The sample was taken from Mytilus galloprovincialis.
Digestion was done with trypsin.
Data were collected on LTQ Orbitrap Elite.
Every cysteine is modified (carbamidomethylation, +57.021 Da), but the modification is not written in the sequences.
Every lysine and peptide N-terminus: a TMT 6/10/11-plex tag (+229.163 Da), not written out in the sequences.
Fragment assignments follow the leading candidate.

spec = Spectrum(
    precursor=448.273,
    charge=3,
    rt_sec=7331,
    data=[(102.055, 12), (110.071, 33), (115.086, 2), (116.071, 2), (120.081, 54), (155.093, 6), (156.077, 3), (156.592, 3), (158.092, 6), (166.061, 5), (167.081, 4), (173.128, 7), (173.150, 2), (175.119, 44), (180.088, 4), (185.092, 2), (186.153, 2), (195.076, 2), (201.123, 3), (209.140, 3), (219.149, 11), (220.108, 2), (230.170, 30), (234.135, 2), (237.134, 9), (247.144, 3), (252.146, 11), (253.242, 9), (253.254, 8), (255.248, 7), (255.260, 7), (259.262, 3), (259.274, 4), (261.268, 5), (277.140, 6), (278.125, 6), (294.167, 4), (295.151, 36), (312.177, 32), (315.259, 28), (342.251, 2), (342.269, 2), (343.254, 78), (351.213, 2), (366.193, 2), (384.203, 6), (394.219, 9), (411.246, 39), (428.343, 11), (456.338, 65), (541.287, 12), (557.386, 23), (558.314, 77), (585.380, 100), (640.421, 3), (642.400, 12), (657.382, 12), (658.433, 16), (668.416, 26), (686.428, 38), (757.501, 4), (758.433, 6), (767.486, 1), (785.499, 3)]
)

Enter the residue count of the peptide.
Peptide length = 9 residues.

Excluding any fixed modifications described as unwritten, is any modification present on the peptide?
Nope.

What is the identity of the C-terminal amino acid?
It is arginine (R).

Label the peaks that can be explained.
immonium E (102.055), immonium H (110.071), immonium F (120.081), y2^2+ (156.592), y1-17 (158.092), internal TV-28 (173.128), y1 (175.119), internal TV (201.123), internal VH-28 (209.140), internal VF-28 (219.149), whole tag (230.170), internal VH (237.134), internal VF (247.144), y2-18 (294.167), y2-17 (295.151), y2 (312.177), a1 (315.259), b1 (343.254), internal FVH (384.203), y3-17 (394.219), y3 (411.246), a2 (428.343), b2 (456.338), y4-17 (541.287), a3 (557.386), y4 (558.314), b3 (585.380), y5 (657.382), a4 (658.433), b4-18 (668.416), b4 (686.428), a5 (757.501), y6 (758.433), b5-18 (767.486), b5 (785.499)

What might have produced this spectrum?
LLETVFVHR (99%)

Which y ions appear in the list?
y1, y2, y3, y4, y5 and y6.

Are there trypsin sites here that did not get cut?
No.

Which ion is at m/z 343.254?
The ion b1 gives the peak at m/z 343.254; it corresponds to the first residue (L), charge 1+.